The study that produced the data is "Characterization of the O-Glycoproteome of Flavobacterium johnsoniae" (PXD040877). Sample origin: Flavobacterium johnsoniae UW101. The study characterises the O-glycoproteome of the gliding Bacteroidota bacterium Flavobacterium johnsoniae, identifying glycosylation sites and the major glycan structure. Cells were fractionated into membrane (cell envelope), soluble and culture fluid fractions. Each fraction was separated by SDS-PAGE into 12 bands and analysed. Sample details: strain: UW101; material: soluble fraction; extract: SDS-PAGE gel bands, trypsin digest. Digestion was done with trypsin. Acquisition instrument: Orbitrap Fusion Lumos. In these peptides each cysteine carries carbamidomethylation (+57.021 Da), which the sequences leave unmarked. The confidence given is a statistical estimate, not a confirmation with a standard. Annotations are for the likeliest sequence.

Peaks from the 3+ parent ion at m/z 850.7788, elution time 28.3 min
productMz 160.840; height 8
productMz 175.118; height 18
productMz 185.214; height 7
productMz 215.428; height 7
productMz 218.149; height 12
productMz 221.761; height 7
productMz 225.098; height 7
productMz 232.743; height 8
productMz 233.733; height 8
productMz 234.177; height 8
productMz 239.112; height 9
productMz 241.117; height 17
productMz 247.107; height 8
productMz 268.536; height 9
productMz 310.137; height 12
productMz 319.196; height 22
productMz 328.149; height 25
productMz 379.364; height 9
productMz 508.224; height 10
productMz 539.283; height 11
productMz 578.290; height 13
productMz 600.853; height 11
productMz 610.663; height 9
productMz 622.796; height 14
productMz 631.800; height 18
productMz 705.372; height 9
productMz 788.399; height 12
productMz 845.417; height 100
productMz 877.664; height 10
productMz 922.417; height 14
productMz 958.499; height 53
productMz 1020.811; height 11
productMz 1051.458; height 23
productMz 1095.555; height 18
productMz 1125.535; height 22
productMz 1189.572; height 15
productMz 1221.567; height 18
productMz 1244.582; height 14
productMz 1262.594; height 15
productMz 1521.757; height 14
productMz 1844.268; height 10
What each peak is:
175.12  y1
539.28  y11-H2O++
845.42  y9
958.50  y10
1095.56  y11
1521.76  y15
Top candidate: KGPGPSYTIKPDLTHIGGNAGLNSR
Estimated confidence: 0.90
Formula: C111H180N34O35
Intensity explained: 33%
Bonds covered: 5 of 24
Taxon: Flavobacterium johnsoniae